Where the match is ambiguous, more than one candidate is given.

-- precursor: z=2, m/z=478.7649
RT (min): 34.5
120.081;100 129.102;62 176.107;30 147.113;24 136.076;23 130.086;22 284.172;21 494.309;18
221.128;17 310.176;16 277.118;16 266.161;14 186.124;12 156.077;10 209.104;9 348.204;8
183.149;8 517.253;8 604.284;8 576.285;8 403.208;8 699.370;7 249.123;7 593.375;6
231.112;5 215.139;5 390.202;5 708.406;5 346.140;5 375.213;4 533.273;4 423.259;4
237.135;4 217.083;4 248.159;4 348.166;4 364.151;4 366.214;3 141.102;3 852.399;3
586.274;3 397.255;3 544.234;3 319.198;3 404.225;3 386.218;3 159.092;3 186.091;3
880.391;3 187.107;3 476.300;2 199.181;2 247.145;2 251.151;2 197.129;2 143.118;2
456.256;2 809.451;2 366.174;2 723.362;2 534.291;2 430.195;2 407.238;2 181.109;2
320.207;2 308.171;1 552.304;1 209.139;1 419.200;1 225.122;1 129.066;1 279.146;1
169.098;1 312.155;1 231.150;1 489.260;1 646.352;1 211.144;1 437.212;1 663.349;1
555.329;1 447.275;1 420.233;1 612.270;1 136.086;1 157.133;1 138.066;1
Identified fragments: [(120.081, "F immonium"), (129.102, "y1-H2O"), (130.086, "y1-NH3"), (147.113, "y1"), (221.128, "a2"), (231.112, "b2-H2O"), (249.123, "b2"), (266.161, "y2-H2O"), (284.172, "y2"), (312.155, "int DVP"), (346.140, "b3-H2O"), (348.204, "int PLH"), (364.151, "b3"), (397.255, "y3"), (447.275, "int VPLH"), (476.300, "y4-H2O"), (494.309, "y4"), (593.375, "y5"), (708.406, "y6"), (809.451, "y7")]
Possible peptides:
- FTDVPLHK, 99%
Cleavages seen: 7 of 7; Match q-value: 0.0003; Taxon: Treponema denticola; Neutral mass: 955.515 Da

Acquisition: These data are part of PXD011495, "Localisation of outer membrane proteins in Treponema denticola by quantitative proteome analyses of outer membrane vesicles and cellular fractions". Origin (species): Treponema denticola ATCC 35405. Proteins were subjected to digestion with trypsin. Note that the instrument was Q Exactive.